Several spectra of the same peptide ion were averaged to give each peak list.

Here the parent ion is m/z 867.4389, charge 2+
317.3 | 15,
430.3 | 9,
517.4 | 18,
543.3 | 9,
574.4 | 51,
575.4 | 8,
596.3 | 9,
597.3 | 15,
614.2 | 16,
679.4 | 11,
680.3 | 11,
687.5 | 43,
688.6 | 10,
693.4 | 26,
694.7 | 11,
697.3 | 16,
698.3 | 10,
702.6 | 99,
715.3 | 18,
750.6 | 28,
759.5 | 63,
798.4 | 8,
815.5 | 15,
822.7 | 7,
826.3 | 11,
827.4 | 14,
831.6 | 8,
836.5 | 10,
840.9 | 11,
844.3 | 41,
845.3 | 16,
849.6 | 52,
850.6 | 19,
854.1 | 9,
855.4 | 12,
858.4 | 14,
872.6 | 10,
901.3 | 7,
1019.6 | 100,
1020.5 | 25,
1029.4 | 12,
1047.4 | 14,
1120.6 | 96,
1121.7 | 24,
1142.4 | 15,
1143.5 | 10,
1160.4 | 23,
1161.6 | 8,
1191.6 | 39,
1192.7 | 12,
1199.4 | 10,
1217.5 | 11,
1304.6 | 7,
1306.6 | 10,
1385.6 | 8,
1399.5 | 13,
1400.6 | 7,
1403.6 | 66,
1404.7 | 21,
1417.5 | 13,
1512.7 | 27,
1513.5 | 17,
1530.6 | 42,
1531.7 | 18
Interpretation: TDNPDATFGQLGSLLGK - 0.99
Formula: C75H120N20O27
Monoisotopic mass: 1732.8632 Da
Cleavages seen: 14 of 16
Protein: Non-histone chromosomal protein 6 (nhp6, P87057)
Protein positions: 36-52
Species: Schizosaccharomyces pombe
Marked peaks: 317.3: y3, 430.3: y4, 517.4: y5, 543.3: b5, 574.4: y6, 575.4: y6 isotope, 596.3: b6-H2O or y12^2+, 597.3: b6-NH3, 614.2: b6, 687.5: y7, 688.6: y7 isotope, 697.3: b7-H2O, 702.6: y14^2+, 715.3: b7, 759.5: y15^2+, 798.4: y8-NH3, 815.5: y8, 844.3: b8-H2O, 855.4: y9-NH3, 858.4: parent-H2O^2+, 872.6: y9, 901.3: b9-H2O, 1019.6: y10, 1020.5: y10 isotope, 1029.4: b10-H2O, 1047.4: b10, 1120.6: y11, 1121.7: y11 isotope, 1142.4: b11-H2O, 1160.4: b11, 1161.6: b11 isotope, 1191.6: y12, 1192.7: y12 isotope, 1199.4: b12-H2O, 1217.5: b12, 1304.6: b13, 1306.6: y13, 1399.5: b14-H2O, 1403.6: y14, 1404.7: y14 isotope, 1417.5: b14, 1512.7: b15-H2O, 1513.5: b15-H2O isotope, 1530.6: b15, 1531.7: b15 isotope

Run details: Taxonomy: Schizosaccharomyces pombe. Fragmentation type: CID. Fragments were measured at unit resolution, so match them within 0.5 m/z.